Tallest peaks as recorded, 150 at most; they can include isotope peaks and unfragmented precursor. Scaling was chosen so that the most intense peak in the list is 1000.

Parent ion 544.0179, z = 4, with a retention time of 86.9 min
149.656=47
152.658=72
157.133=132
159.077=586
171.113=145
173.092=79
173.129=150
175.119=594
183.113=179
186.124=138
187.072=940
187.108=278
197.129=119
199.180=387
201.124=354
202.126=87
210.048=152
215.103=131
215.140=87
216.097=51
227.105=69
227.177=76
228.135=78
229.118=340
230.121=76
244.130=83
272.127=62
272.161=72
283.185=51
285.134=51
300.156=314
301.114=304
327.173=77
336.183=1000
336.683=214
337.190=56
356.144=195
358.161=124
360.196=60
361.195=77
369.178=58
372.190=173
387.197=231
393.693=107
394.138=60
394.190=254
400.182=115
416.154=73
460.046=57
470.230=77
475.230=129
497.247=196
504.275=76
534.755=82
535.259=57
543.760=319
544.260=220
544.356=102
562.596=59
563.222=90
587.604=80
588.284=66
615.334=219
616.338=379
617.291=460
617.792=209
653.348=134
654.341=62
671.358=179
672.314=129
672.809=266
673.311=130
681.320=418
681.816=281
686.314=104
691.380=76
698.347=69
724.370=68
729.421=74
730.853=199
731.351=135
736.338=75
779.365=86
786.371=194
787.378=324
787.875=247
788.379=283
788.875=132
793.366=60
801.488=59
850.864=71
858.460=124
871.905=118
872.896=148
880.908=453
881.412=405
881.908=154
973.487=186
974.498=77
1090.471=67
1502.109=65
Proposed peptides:
  GEIIGENVQFHYDQRPDR | 99%
Molecular formula: C94H141N29O31
Intensity explained: 55%
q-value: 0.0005
Neutral mass: 2172.042 Da
Residues the ladder does not order: G1-E2, G5-N7, F10-H11, Q14-R15, P16-D17
Interpreted peaks:
175.119 → y1+
387.197 → y3+
671.358 → y5+
336.183 → y5++
393.693 → y6++
475.230 → y7++
617.291 → y9++
681.320 → y10++
730.853 → y11++
880.908 → y14++
587.604 → y14+++
187.072 → b2+
300.156 → b3+
653.348 → y5-H2O+
327.173 → y5-H2O++
534.755 → y8-H2O++
672.314 → y10-H2O++
672.809 → y10-NH3++
779.365 → y12-NH3++
871.905 → y14-H2O++
159.077 → a2+
272.161 → a3+
171.113 → int IG
199.180 → int II-CO
227.177 → int II
228.135 → int VQ
285.134 → int FH
301.114 → int GEN
400.182 → int GENV
416.154 → int HYD
497.247 → int DQRP
563.222 → int FHYD
336.683 → y5++ isotope
535.259 → y8-H2O++ isotope
617.792 → y9++ isotope
673.311 → y10-NH3++ isotope
681.816 → y10++ isotope
731.351 → y11++ isotope
881.412 → y14++ isotope
881.908 → y14++ 2nd isotope

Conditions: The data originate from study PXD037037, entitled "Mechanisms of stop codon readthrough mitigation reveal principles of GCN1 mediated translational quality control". Species listed for the study: Caenorhabditis elegans and Homo sapiens. Protease: trypsin. Fragmentation by HCD; spectra measured on Q Exactive HF.